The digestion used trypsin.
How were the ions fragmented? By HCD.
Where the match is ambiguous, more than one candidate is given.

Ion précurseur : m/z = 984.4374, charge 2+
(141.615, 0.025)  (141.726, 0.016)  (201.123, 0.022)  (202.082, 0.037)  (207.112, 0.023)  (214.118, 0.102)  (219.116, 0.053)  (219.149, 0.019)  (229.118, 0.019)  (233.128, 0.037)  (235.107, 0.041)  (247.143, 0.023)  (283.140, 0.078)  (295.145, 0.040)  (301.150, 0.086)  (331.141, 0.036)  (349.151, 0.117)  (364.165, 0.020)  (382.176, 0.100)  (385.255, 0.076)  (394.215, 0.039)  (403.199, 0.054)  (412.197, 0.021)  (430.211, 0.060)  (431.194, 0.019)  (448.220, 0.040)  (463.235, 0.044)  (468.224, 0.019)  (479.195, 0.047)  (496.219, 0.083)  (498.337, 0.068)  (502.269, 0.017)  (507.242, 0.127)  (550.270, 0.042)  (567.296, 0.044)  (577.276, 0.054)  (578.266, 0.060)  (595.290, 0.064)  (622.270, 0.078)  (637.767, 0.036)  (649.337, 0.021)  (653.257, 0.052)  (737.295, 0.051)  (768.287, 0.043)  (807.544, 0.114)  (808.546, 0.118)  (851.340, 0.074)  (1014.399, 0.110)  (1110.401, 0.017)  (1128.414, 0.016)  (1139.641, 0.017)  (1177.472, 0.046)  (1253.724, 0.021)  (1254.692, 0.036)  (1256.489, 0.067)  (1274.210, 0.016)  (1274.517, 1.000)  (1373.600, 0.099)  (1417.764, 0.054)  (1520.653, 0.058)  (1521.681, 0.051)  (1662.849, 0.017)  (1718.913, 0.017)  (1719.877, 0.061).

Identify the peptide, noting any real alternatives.
VNSFFVPYYNDDSGSEK
Conf.: almost certain, 99%

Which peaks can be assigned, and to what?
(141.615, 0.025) [none]  (141.726, 0.016) [none]  (201.123, 0.022) [none]  (202.082, 0.037) [int(NS)]  (207.112, 0.023) [int(SF-CO)]  (214.118, 0.102) [b2]  (219.116, 0.053) [none]  (219.149, 0.019) [int(FV-CO)]  (229.118, 0.019) [none]  (233.128, 0.037) [none]  (235.107, 0.041) [int(SF)]  (247.143, 0.023) [int(FV)]  (283.140, 0.078) [b3-H2O]  (295.145, 0.040) [int(FF)]  (301.150, 0.086) [b3]  (331.141, 0.036) [int(NSF-H2O)]  (349.151, 0.117) [int(NSF)]  (364.165, 0.020) [int(SFF-H2O)]  (382.176, 0.100) [int(SFF)]  (385.255, 0.076) [none]  (394.215, 0.039) [int(FFV)]  (403.199, 0.054) [none]  (412.197, 0.021) [none]  (430.211, 0.060) [b4-H2O]  (431.194, 0.019) [b4-NH3]  (448.220, 0.040) [b4]  (463.235, 0.044) [none]  (468.224, 0.019) [none]  (479.195, 0.047) [none]  (496.219, 0.083) [int(NSFF)]  (498.337, 0.068) [none]  (502.269, 0.017) [none]  (507.242, 0.127) [y5]  (550.270, 0.042) [none]  (567.296, 0.044) [a5]  (577.276, 0.054) [b5-H2O]  (578.266, 0.060) [b5-NH3]  (595.290, 0.064) [b5]  (622.270, 0.078) [y6]  (637.767, 0.036) [y11++]  (649.337, 0.021) [none]  (653.257, 0.052) [int(PYYND)]  (737.295, 0.051) [y7]  (768.287, 0.043) [int(PYYNDD)]  (807.544, 0.114) [none]  (808.546, 0.118) [none]  (851.340, 0.074) [y8]  (1014.399, 0.110) [y9]  (1110.401, 0.017) [none]  (1128.414, 0.016) [none]  (1139.641, 0.017) [none]  (1177.472, 0.046) [y10]  (1253.724, 0.021) [none]  (1254.692, 0.036) [none]  (1256.489, 0.067) [y11-H2O]  (1274.210, 0.016) [none]  (1274.517, 1.000) [y11]  (1373.600, 0.099) [y12]  (1417.764, 0.054) [none]  (1520.653, 0.058) [y13]  (1521.681, 0.051) [none]  (1662.849, 0.017) [none]  (1718.913, 0.017) [none]  (1719.877, 0.061) [none].

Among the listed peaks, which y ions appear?
y5, y6, y7, y8, y9, y10, y11, y12 and y13.

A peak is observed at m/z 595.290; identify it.
m/z 595.290: b5, the first 5 residues (VNSFF), charge 1+.

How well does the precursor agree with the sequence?
+0.9 ppm, based on a calculated m/z of 984.4365.

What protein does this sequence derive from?
Uncharacterized protein (AZI85_10660, A0A150WDD7, Bdellovibrio bacteriovorus), residues 96 to 112; the same sequence is also encoded elsewhere (other genes: 2).